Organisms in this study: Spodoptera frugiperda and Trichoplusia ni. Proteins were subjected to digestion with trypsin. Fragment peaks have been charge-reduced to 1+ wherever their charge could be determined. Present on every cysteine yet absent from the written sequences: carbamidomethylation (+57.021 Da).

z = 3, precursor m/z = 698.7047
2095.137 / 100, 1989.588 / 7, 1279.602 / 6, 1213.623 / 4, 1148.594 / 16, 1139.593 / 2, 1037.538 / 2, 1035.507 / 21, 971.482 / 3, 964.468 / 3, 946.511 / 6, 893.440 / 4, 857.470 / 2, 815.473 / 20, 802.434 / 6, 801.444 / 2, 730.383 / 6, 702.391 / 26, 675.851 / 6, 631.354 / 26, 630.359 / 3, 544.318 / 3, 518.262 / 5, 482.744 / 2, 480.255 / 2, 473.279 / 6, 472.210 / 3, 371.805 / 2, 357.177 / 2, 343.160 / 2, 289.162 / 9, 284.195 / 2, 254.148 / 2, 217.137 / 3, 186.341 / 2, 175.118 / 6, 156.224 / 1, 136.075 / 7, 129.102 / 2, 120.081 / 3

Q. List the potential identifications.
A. KLDTSGQYAALMLASAGLQR [99%]

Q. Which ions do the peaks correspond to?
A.
- y_1, 175.118
- y_4, 473.279
- y_5, 544.318
- y_6, 631.354
- y_7, 702.391
- y_8, 815.473
- y_9, 946.511
- b_7, 730.383
- b_8, 893.440
- b_9, 964.468
- b_9++, 482.744
- b_10, 1035.507
- b_10++, 518.262
- b_11, 1148.594
- b_7-NH3++, 357.177
- imm(Y), 136.075

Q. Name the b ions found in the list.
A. b7, b8, b9, b10 and b11.

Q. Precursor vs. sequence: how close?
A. The calculated m/z comes out at 698.7053, for an error of -0.8 ppm.

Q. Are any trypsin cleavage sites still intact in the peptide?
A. Yes, 1; the enzyme did not cut after K1.

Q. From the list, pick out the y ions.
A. y1, y4, y5, y6, y7, y8 and y9.